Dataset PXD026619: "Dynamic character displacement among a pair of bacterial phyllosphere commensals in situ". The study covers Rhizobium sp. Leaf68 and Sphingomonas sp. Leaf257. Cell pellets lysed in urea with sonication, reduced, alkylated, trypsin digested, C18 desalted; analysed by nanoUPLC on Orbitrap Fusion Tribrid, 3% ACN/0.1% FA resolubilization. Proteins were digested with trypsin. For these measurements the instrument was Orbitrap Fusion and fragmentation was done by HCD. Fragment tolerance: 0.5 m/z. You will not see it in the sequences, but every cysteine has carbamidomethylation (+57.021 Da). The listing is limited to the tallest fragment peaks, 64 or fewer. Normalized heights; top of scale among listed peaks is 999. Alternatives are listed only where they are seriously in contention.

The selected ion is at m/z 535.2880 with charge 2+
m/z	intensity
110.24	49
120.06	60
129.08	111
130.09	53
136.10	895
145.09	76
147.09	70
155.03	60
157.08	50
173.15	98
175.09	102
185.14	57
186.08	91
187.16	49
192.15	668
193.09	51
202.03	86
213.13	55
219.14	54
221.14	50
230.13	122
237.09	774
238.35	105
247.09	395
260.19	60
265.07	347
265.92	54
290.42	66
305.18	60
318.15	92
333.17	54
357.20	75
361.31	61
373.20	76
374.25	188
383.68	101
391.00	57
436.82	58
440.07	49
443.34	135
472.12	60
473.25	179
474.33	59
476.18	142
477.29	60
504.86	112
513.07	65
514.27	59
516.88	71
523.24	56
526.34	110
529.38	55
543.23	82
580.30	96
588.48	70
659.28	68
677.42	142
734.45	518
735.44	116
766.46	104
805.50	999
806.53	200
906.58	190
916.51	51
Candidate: YTAGGFVNLK 99%
PTMs: none
Formula: C50H76N12O14
Mass error: +1.0 ppm
Matched intensity: 50%
Bond coverage: 8 of 9
Source protein: TonB-dependent receptor (N4G62_11075, A0ABU5LRL9)
Order not fixed by the main ion series: G5-F6
Fragment matches: y1 +K = 147.09; y2 +L = 260.19; y3 +N = 374.25; y4 +V = 473.25; y6 +GF = 677.42; y7 +G = 734.45; y8 +A = 805.50; y9 +T = 906.58; b2 +YT = 265.07; y1-H2O = 129.08; y3-NH3 = 357.20; b2-H2O = 247.09; b3-H2O = 318.15; a2 = 237.09; prec-H2O++ = 526.34; imm F = 120.06; y4 M+1 = 474.33; y7 M+1 = 735.44; y8 M+1 = 806.53